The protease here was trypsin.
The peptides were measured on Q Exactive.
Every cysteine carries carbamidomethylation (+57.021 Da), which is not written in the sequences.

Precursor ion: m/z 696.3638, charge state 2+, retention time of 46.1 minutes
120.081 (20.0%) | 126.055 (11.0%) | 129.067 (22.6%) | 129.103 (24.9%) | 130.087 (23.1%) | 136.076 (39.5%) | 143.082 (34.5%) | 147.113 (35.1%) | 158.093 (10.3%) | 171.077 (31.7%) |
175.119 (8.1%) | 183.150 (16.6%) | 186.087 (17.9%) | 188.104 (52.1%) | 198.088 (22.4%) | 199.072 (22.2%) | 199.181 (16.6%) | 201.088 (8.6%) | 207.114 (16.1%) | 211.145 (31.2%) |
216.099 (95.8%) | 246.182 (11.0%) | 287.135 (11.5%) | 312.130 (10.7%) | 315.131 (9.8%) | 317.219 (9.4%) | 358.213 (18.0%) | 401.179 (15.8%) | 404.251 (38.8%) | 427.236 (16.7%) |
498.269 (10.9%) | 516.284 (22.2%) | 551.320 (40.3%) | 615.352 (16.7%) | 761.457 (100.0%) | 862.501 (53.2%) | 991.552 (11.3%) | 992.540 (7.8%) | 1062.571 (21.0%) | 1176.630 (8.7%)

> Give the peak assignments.
120.081 → Imm-F
129.103 → y1-H2O
130.087 → y1-NH3
147.113 → y1
158.093 → internal NA-CO
183.150 → internal PL-CO
186.087 → internal NA
188.104 → a2
198.088 → b2-H2O
199.072 → b2-NH3
201.088 → internal AE
211.145 → internal PL
216.099 → b2
246.182 → y2
287.135 → internal TNA
312.130 → b3-H2O
315.131 → internal NAE
317.219 → y3
358.213 → internal PLF
401.179 → b4
404.251 → y4
516.284 → internal PLFSA
551.320 → y5
615.352 → internal PLFSAV
761.457 → y7
862.501 → y8
991.552 → y9
1176.630 → y11

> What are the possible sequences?
#1 NTNAETPLFSAVK (confident)

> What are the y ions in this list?
y1, y2, y3, y4, y5, y7, y8, y9 and y11.

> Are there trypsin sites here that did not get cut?
No.

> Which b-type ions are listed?
b2 and b4.